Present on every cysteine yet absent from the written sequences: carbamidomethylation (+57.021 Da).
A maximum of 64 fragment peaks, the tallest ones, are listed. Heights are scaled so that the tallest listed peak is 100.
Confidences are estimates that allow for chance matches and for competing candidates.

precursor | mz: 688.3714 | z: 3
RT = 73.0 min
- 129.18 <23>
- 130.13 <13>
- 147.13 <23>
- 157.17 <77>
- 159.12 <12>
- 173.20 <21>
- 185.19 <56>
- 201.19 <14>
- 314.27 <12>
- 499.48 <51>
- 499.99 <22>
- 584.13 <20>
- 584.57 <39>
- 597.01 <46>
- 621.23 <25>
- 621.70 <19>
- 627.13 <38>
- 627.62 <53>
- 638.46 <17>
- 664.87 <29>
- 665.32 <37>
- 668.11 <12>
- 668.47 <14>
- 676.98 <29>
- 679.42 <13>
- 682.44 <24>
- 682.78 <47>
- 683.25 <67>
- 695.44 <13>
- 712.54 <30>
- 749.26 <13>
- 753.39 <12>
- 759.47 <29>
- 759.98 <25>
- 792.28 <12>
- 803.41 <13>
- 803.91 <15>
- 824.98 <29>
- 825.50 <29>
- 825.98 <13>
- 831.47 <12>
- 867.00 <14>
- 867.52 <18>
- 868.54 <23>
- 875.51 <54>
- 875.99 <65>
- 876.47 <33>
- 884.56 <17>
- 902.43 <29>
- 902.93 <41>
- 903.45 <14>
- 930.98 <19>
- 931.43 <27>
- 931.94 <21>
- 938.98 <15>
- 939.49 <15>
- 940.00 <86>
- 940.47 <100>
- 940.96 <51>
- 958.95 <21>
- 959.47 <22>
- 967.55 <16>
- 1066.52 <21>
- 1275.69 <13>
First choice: ALETMNKYDLSGRPLNIK [0.99]
Formula: C90H151N25O28S; Calculated monoisotopic mass: 2062.0881 Da; Precursor mass error: +2.1 ppm; Protein's organism: Homo sapiens; Precursor neutral mass: 2062.092 Da; Order not shown by the fragments: N6-K7, Y8-D9, S11-R13, P14-N16
Fragment matches: 129.18: y1-H2O, 147.13: y1, 157.17: a2, 185.19: b2, 314.27: b3, 499.48: y9++, 584.57: y5, 627.13: y16+++, 638.46: y11++, 664.87: y17+++, 682.78: precursor-H2O+++, 759.47: y13++, 824.98: y14++, 867.52: y8-NH3, 875.51: y15++, 884.56: y8, 902.93: b16++, 940.47: y16++, 959.47: b17++, 1066.52: b9, 1275.69: y11

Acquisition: The biological material was derived from Homo sapiens. The proteins underwent trypsin digestion. Acquisition: HCD on Orbitrap Fusion Lumos. Fragment m/z values are accurate only to about 0.5.